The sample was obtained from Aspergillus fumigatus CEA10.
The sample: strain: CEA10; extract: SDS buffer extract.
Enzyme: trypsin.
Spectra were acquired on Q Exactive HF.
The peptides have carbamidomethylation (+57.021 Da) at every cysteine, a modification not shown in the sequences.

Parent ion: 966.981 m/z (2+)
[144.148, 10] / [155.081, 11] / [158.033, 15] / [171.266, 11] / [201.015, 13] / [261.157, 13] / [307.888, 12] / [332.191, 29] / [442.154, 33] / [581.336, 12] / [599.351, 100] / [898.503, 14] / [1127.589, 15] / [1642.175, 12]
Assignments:
261.157,y2+ +NK
332.191,y3+ +A
599.351,y6+ +PGI
898.503,y9+ +GEL
442.154,b4-H2O+
155.081,internal PG
Assignment: ETNDAYLLDGELPGIANK (60%)
Precursor neutral mass: 1931.947 Da